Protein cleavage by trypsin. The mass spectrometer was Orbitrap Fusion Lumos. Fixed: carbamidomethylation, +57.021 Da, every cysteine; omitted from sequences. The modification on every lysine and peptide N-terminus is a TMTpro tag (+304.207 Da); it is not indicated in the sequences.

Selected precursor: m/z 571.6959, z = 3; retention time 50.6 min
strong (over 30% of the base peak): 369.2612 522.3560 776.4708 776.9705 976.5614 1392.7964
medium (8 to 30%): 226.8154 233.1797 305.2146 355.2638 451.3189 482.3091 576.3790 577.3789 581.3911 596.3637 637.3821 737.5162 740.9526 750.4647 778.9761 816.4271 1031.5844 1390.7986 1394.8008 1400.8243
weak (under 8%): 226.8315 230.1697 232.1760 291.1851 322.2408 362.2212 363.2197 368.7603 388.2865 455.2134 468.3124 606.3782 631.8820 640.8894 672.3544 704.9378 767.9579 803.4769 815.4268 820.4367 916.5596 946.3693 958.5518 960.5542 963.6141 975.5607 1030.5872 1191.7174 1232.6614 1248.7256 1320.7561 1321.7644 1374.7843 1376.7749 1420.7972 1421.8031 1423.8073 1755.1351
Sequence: KPELDAK (confidence 99%)
Calculated monoisotopic mass: 1712.0654 Da | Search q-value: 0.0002 | Residues the ladder does not order: P2-E3
Annotated peaks:
451.3189	y1+
522.3560	y2+
637.3821	y3+
750.4647	y4+
976.5614	y6+
737.5162	b1+
369.2612	b1++
963.6141	b3+
482.3091	b3++
1191.7174	b5+
596.3637	b5++
631.8820	b6++
958.5518	y6-H2O+
455.2134	internal PELD
305.2146	tag ion